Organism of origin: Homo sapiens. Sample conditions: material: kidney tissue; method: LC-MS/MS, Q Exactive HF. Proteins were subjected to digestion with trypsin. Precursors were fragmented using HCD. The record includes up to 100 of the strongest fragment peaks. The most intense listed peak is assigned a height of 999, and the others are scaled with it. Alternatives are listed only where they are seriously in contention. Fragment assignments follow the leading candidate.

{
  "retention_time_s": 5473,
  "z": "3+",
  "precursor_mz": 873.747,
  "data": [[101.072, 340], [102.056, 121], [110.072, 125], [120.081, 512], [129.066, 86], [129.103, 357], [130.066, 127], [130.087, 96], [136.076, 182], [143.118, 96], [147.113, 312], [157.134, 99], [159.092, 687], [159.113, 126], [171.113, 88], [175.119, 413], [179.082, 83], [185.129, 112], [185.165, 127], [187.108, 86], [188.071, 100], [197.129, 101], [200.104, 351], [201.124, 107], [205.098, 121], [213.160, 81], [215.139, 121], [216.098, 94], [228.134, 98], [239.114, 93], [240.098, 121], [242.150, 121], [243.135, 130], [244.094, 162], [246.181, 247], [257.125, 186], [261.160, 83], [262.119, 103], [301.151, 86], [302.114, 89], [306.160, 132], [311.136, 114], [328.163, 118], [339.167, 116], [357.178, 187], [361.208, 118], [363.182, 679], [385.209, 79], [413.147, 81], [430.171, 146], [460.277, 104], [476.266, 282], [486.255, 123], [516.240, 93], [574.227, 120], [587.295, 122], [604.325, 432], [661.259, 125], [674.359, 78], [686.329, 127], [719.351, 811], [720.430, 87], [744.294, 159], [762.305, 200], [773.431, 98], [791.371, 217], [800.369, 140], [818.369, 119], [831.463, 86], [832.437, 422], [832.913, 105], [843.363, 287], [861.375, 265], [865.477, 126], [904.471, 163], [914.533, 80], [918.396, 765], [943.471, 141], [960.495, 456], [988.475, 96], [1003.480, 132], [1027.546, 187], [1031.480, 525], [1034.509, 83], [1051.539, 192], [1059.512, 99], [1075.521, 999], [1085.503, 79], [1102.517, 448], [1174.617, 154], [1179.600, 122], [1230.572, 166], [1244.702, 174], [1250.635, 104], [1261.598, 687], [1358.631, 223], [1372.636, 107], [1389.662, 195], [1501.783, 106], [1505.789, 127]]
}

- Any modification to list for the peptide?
  Yes. Modification list: carbamylation on the N-terminus.

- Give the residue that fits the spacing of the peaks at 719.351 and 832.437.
  A gap of 113.086 fits leucine or isoleucine (L/I), residue mass 113.084.

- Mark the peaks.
  m/z 175.119: y1 +R
m/z 306.160: y2 +M
m/z 363.182: y3 +G
m/z 476.266: y4 +L
m/z 604.325: y5 +Q
m/z 719.351: y6 +D
m/z 832.437: y7 +L
m/z 960.495: y8 +Q
m/z 1075.521: y9 +D
m/z 1261.598: y10 +W
m/z 1389.662: y11 +Q
m/z 574.227: b4
m/z 661.259: b5 +S
m/z 762.305: b6 +T
m/z 861.375: b7 +V
m/z 918.396: b8 +G
m/z 1031.480: b9 +L
m/z 516.240: b9^2
m/z 1102.517: b10 +A
m/z 1230.572: b11 +Q
m/z 1358.631: b12 +Q
m/z 587.295: y5-NH3
m/z 943.471: y8-NH3
m/z 1372.636: y11-NH3
m/z 686.329: y11-H2O^2
m/z 744.294: b6-H2O
m/z 843.363: b7-H2O
m/z 179.082: a1
m/z 1003.480: a9
m/z 143.118: int. GL-CO
m/z 157.134: int. LA-CO
m/z 171.113: int. GL
m/z 185.129: int. LA
m/z 200.104: int. AQ
m/z 201.124: int. TV
m/z 216.098: int. DQ-CO
m/z 242.150: int. QL
m/z 244.094: int. DQ
m/z 257.125: int. QQ
m/z 302.114: int. WD
m/z 328.163: int. AQQ
m/z 357.178: int. DQL
m/z 430.171: int. QWD
m/z 101.072: imm. Q
m/z 102.056: imm. E
m/z 110.072: imm. H
m/z 136.076: imm. Y
m/z 159.092: imm. W

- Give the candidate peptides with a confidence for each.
  [+43.0058]-YTEHSTVGLAQQWDQLDQLGMR
Assignment confidence: 99%
Alternatives: none